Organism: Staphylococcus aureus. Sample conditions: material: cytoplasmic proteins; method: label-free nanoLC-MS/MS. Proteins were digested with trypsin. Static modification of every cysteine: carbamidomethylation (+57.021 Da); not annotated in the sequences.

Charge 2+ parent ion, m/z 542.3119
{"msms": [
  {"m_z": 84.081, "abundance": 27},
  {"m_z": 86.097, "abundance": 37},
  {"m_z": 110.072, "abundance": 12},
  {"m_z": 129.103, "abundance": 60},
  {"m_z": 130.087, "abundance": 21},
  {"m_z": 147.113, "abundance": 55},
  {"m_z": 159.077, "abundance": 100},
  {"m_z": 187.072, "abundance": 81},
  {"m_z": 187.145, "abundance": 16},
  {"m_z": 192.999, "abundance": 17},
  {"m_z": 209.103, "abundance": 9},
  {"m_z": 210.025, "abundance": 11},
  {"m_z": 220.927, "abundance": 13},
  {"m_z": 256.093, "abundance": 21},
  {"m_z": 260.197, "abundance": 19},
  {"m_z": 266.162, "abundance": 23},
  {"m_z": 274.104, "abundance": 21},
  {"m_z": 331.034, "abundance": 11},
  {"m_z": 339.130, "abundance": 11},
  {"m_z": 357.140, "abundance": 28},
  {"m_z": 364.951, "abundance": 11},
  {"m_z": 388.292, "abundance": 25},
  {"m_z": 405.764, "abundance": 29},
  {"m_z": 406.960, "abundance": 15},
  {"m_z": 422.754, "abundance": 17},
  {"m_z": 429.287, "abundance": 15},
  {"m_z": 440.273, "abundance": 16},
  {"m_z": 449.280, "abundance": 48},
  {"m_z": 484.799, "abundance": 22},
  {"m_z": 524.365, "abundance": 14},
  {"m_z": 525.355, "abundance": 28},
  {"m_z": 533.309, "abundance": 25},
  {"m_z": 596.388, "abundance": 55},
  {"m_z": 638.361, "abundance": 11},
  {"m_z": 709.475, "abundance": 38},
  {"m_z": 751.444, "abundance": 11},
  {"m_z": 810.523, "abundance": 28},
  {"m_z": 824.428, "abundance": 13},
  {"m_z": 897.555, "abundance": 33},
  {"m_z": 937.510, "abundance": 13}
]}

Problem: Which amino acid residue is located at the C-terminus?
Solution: It is lysine (K).

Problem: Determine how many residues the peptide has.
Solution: It contains 10 residues.

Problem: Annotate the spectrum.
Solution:
mz,ion
147.113,y1
260.197,y2
388.292,y3
525.355,y4
596.388,y5
709.475,y6
810.523,y7
405.764,y7++
897.555,y8
449.280,y8++
484.799,y9++
187.072,b2
274.104,b3
824.428,b8
937.510,b9
129.103,y1-H2O
130.087,y1-NH3
440.273,y8-H2O++
256.093,b3-H2O
357.140,b4-H2O
159.077,a2
533.309,precursor-H2O++
209.103,internal AH
266.162,internal HK
84.081,imm. K-NH3
86.097,imm. L/I
110.072,imm. H

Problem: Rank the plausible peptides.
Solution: DASTLAHKIK (confidence 99%)

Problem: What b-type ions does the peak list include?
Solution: b2, b3, b8 and b9.